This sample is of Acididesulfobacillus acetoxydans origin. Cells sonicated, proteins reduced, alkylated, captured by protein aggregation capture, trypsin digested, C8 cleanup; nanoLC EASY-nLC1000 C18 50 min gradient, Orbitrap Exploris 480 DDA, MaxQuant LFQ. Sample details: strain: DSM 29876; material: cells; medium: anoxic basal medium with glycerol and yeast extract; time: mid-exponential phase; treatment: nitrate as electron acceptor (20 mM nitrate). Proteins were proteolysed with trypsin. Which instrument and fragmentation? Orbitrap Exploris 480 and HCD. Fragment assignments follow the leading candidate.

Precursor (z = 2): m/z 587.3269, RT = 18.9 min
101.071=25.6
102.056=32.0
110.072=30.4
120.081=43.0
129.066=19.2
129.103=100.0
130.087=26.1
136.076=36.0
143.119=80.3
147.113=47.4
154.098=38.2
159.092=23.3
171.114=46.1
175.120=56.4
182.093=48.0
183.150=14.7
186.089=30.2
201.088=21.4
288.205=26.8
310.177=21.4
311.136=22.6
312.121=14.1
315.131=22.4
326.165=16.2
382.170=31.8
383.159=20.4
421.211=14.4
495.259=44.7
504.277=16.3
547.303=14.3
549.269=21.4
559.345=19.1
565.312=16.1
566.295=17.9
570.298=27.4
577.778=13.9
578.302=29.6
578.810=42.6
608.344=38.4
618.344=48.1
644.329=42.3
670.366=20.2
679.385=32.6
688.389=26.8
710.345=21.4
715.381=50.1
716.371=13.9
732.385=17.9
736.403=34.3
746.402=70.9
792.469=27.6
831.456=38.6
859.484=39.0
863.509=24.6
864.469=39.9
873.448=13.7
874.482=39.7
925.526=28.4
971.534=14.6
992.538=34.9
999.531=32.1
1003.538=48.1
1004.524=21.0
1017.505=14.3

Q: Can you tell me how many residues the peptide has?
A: Residues: 11.

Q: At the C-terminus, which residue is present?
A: That is lysine (K).

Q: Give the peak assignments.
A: 147.113 y1; 559.345 y5; 688.389 y6; 874.482 y8; 1003.538 y9; 171.114 b2; 129.103 y1-H2O; 130.087 y1-NH3; 143.119 a2; 578.810 precursor-NH3²⁺; 102.056 imm. E

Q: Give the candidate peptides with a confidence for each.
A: AVESVEVDVVK (almost certain, 99%)
Probably mixed in: GGAEIQAQMLR, 2+, precursor 587.31. Ions: 175.120 y1; 186.089 b3; 288.205 y2; 315.131 b4; 547.303 y4; 618.344 y5; 746.402 y6; 859.484 y7